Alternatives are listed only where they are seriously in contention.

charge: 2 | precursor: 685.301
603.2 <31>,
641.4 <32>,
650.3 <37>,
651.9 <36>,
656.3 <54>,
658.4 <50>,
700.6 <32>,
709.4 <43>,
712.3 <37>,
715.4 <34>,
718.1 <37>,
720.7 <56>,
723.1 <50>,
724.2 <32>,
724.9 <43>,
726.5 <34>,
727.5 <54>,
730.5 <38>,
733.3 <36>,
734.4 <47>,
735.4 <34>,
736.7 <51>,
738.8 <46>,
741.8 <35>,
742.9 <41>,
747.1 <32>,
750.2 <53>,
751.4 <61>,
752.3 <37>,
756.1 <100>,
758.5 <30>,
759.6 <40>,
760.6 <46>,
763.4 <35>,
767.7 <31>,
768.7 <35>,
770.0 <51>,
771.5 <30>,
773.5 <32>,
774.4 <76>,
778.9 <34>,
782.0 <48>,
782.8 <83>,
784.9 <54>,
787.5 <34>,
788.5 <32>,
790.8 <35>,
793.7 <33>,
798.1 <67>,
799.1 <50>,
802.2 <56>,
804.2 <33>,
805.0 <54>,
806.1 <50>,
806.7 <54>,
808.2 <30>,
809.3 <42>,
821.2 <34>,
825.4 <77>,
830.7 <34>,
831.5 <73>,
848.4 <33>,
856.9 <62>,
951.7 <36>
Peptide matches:
1. DESSPYAAM(+15.99)LAAQ (toss-up, 45%)
Fragment annotation:
603.2 <31> unassigned,
641.4 <32> unassigned,
650.3 <37> unassigned,
651.9 <36> unassigned,
656.3 <54> unassigned,
658.4 <50> unassigned,
700.6 <32> unassigned,
709.4 <43> unassigned,
712.3 <37> unassigned,
715.4 <34> unassigned,
718.1 <37> unassigned,
720.7 <56> unassigned,
723.1 <50> unassigned,
724.2 <32> unassigned,
724.9 <43> unassigned,
726.5 <34> unassigned,
727.5 <54> unassigned,
730.5 <38> unassigned,
733.3 <36> unassigned,
734.4 <47> unassigned,
735.4 <34> unassigned,
736.7 <51> unassigned,
738.8 <46> unassigned,
741.8 <35> unassigned,
742.9 <41> unassigned,
747.1 <32> unassigned,
750.2 <53> unassigned,
751.4 <61> unassigned,
752.3 <37> unassigned,
756.1 <100> unassigned,
758.5 <30> unassigned,
759.6 <40> unassigned,
760.6 <46> unassigned,
763.4 <35> unassigned,
767.7 <31> unassigned,
768.7 <35> unassigned,
770.0 <51> unassigned,
771.5 <30> unassigned,
773.5 <32> unassigned,
774.4 <76> unassigned,
778.9 <34> unassigned,
782.0 <48> unassigned,
782.8 <83> unassigned,
784.9 <54> unassigned,
787.5 <34> unassigned,
788.5 <32> unassigned,
790.8 <35> unassigned,
793.7 <33> unassigned,
798.1 <67> unassigned,
799.1 <50> unassigned,
802.2 <56> unassigned,
804.2 <33> unassigned,
805.0 <54> unassigned,
806.1 <50> unassigned,
806.7 <54> unassigned,
808.2 <30> unassigned,
809.3 <42> unassigned,
821.2 <34> b8,
825.4 <77> unassigned,
830.7 <34> unassigned,
831.5 <73> unassigned,
848.4 <33> unassigned,
856.9 <62> unassigned,
951.7 <36> unassigned

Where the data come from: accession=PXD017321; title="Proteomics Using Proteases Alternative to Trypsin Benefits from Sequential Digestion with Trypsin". Organism(s): Schizosaccharomyces pombe OY26. Experimental condition: strain: oy26; material: whole cell lysate; extract: in-gel digest with AspN. Proteins were cut into peptides with Asp-N. Measured on LTQ Orbitrap Elite (CID). Fragments were measured at unit resolution, so match them within 0.5 m/z.